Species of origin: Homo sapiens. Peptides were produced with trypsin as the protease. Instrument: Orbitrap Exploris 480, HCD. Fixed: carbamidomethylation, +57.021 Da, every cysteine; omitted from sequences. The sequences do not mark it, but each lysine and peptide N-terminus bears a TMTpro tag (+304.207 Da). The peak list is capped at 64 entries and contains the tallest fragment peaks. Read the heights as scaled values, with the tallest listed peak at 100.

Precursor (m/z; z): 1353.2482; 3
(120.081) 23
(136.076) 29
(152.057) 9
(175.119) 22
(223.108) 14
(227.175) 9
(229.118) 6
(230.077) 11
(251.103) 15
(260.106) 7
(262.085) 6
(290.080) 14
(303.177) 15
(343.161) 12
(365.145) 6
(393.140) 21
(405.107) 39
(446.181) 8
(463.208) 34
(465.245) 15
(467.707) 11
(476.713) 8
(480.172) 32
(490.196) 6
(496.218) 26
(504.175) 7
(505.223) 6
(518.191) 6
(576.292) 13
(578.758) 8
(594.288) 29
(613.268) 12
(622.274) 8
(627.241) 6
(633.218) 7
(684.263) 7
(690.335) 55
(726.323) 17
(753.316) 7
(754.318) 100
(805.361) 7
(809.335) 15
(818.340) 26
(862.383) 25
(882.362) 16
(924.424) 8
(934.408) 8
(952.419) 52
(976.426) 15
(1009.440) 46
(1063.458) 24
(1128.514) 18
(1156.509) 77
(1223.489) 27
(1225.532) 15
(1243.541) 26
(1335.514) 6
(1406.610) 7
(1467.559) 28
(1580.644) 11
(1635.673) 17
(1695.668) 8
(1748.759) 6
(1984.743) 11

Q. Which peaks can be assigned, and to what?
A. {"imm F": 120.081, "imm Y": 136.076, "y1": 175.119, "internal-SY-CO": 223.108, "internal-LL": 227.175, "internal-DL": 229.118, "internal-ND": 230.077, "internal-SY": 251.103, "internal-VC": 260.106, "internal-EC-CO": 262.085, "internal-EC": 290.080, "y2": 303.177, "internal-NDL": 343.161, "internal-SYN": 365.145, "internal-YND": 393.140, "internal-CED": 405.107, "y3-NH3": 446.181, "y3": 463.208, "b1": 465.245, "internal-SYND": 480.172, "internal-VCED": 504.175, "internal-CEDI": 518.191, "y4": 576.292, "b2": 594.288, "y5": 690.335, "a3": 726.323, "b3": 754.318, "y6": 805.361, "y7": 862.383, "a5": 924.424, "b5-H2O": 934.408, "b5": 952.419, "y8": 976.426, "b6": 1009.440, "y9": 1063.458, "a7": 1128.514, "b7": 1156.509, "y10": 1223.489, "b8-H2O": 1225.532, "b8": 1243.541, "y11-NH3": 1335.514, "b9": 1406.610, "y12": 1467.559, "y13": 1580.644, "b11": 1635.673, "y14": 1695.668, "b12": 1748.759, "y16": 1984.743}

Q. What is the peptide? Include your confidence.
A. CECPTGFSYNDLLLVCEDIDECSNGDNLCQR [very strong]

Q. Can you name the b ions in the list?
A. b1, b2, b3, b5, b6, b7, b8, b9, b11 and b12.